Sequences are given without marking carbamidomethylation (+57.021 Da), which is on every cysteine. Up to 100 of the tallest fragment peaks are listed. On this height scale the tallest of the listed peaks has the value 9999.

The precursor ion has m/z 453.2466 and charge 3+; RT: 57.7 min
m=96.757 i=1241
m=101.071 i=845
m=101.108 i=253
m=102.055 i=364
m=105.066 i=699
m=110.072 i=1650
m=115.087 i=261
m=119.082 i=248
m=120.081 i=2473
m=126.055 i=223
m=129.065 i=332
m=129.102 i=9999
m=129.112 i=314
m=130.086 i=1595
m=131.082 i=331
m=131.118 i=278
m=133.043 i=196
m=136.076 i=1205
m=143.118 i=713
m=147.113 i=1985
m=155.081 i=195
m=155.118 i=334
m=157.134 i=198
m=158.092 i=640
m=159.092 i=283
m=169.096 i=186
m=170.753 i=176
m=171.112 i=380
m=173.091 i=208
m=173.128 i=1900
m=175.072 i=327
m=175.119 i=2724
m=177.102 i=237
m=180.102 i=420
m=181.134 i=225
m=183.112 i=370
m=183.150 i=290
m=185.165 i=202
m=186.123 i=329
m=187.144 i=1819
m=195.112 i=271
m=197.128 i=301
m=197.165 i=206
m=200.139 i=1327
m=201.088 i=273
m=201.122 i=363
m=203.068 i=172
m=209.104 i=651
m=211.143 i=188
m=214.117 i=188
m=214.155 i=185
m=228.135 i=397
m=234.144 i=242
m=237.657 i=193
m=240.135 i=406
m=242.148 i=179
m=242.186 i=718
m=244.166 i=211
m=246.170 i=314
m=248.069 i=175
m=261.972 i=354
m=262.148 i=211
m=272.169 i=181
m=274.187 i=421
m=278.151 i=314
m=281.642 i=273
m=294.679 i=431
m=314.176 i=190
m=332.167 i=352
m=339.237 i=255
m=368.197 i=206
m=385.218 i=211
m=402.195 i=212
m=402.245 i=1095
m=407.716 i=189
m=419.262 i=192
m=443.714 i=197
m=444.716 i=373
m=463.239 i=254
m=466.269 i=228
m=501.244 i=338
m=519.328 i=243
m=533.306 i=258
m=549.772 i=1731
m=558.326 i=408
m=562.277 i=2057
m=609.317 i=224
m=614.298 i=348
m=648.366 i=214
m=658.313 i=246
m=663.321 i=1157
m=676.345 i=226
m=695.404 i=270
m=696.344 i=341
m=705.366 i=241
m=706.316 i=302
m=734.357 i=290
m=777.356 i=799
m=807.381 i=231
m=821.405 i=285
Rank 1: KLPPTSATCQVR (very high)
Modifications: only the fixed ones; Molecular formula: C57H100N18O18S; Theoretical neutral mass: 1356.7184 Da; Bonds covered: 9 of 11; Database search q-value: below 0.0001; Protein match: MAM domain-containing protein (TRIADDRAFT_64188, B3S5U0); Residues the ladder does not order: K1-L2, P4-T5
Assigned peaks: y(1)+ +R = 175.119 | y(2)+ +V = 274.187 | y(3)+ +Q = 402.245 | y(4)+ +C = 562.277 | y(4)++ = 281.642 | y(5)+ +T = 663.321 | y(5)++ = 332.167 | y(6)+ +A = 734.357 | y(7)+ +S = 821.405 | b(2)+ +KL = 242.186 | b(3)+ +P = 339.237 | b(7)+ = 695.404 | y(1)-NH3+ = 158.092 | y(3)-NH3+ = 385.218 | y(7)-H2O++ = 402.195 | y(9)-H2O++ = 501.244 | y(10)-H2O++ = 549.772 | b(4)-NH3+ = 419.262 | b(5)-H2O+ = 519.328 | a(1)+ = 101.108 | immonium Q = 101.071 | immonium R = 129.112 | immonium C(cam) = 133.043

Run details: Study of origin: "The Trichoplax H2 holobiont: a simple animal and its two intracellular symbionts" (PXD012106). Sample from Trichoplax sp. H2. Conditions of this sample: material: whole animals. Protein cleavage by trypsin. Instrument and fragmentation method: Q Exactive, HCD.